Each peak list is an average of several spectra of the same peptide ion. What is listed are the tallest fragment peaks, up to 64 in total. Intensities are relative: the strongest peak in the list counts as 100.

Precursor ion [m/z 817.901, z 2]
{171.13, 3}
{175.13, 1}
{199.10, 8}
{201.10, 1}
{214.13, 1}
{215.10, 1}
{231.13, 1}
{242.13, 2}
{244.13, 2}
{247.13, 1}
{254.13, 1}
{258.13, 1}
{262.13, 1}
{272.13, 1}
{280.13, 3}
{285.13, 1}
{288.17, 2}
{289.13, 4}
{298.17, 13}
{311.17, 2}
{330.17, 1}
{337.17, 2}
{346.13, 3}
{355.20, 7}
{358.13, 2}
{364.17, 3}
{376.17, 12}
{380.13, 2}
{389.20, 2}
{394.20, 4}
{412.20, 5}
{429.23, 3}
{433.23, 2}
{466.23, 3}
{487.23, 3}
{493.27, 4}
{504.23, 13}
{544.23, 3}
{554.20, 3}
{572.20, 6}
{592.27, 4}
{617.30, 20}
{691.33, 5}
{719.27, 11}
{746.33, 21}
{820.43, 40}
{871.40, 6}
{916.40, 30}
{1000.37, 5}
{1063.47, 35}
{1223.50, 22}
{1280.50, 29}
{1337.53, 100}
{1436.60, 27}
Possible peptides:
#1 TPVGGC(+57.02)FVAELQSGGR | 99%
Peak annotations:
a2	171.13
y1	175.13
b2	199.10
y2-H2O	214.13
b3-H2O	280.13
y3	289.13
b3	298.17
b4-H2O	337.17
b4	355.20
y4	376.17
b5-H2O	394.20
b5	412.20
y5-NH3	487.23
y5	504.23
a6	544.23
b6-H2O	554.20
b6	572.20
y6	617.30
a7	691.33
b7	719.27
y7	746.33
b9-H2O	871.40
y9	916.40
b10-H2O	1000.37
y10	1063.47
y11	1223.50
y12	1280.50
y13	1337.53
y14	1436.60

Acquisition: The analysed material came from Rattus norvegicus. Fragmentation used: CID. Fragment masses are of low resolution, good to about 0.5 m/z.